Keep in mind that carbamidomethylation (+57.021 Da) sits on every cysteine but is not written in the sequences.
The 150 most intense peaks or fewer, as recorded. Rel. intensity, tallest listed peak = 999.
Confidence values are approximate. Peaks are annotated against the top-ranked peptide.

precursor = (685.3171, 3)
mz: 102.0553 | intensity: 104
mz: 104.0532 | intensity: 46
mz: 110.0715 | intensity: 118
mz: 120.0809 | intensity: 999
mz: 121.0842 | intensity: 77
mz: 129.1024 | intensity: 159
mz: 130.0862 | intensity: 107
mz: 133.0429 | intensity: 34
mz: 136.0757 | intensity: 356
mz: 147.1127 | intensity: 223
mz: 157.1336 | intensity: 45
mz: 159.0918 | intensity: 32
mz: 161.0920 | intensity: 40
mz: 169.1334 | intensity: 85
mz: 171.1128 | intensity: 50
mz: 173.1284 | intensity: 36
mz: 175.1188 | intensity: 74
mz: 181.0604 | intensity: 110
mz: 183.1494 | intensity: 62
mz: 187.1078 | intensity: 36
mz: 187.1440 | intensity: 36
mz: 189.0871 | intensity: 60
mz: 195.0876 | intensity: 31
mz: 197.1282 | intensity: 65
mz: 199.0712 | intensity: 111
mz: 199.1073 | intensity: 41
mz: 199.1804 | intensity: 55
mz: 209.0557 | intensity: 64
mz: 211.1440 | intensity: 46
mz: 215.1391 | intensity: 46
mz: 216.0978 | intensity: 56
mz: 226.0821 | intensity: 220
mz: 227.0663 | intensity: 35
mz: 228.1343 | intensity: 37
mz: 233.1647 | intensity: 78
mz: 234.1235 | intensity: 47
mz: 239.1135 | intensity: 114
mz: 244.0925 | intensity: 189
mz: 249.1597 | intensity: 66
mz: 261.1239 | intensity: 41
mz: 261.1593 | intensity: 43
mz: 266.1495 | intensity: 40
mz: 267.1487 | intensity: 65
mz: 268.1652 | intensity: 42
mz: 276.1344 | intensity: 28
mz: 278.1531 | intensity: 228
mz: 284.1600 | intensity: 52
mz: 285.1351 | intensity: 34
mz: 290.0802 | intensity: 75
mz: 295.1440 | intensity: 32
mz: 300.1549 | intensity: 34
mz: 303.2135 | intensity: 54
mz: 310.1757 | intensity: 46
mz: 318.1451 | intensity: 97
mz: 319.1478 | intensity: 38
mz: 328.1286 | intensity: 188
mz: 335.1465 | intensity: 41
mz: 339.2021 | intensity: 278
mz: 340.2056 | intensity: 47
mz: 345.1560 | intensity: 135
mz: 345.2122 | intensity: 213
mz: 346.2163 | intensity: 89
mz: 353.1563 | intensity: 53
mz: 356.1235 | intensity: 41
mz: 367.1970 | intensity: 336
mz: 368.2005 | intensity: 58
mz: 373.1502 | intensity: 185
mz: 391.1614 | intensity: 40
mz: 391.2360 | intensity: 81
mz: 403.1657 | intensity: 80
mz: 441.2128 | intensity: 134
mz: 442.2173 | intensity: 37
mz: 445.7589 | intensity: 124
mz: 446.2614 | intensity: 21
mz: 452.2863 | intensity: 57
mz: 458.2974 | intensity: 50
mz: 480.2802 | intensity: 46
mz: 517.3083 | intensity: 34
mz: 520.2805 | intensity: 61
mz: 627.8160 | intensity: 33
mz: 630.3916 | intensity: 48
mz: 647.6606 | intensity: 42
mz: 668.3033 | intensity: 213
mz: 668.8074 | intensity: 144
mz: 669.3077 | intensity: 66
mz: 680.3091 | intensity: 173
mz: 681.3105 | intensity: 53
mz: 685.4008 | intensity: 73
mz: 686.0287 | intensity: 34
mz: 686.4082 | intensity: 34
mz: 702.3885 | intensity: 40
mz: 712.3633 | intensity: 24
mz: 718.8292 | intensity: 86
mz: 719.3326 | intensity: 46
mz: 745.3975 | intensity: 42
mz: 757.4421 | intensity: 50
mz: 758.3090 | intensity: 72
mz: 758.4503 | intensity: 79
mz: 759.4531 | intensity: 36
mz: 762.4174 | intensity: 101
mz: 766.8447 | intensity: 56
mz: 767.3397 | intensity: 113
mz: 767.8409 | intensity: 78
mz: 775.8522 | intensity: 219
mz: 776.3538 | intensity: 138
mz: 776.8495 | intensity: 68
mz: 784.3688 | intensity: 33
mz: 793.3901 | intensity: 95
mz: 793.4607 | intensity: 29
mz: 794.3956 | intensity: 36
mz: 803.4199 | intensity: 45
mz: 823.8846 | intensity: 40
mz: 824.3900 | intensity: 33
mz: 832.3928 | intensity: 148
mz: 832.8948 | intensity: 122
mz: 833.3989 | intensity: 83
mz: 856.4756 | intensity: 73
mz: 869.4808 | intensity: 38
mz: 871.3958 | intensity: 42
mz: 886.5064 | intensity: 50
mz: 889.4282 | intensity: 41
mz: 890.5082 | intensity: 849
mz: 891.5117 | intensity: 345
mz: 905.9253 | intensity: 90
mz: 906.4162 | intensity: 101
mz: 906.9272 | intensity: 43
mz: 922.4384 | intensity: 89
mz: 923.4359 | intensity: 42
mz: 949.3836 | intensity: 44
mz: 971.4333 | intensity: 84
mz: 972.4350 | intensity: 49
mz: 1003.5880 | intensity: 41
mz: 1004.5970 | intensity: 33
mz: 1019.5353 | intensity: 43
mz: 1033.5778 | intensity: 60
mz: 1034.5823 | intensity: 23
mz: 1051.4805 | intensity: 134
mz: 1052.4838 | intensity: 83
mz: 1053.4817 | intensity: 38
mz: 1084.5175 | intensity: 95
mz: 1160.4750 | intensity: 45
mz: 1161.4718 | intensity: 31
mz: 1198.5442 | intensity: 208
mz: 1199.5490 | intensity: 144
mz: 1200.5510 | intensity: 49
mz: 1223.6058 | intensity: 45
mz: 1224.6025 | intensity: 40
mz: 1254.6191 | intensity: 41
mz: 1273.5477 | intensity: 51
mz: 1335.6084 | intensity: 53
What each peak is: none
Potential peptides: not identified

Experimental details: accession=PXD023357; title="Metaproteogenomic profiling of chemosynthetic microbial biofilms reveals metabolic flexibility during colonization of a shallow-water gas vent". Sample conditions: organism: microbial mat metagenome (Epsilon- and Gammaproteobacteria); material: filamentous microbial biofilm; setting: shallow-water marine gas vent, about 3 m depth; extract: total protein, Laemmli buffer and urea, in-gel trypsin digest; method: label-free nanoLC-MS/MS, C18, Q Exactive HF, data-dependent acquisition. The proteins underwent trypsin digestion.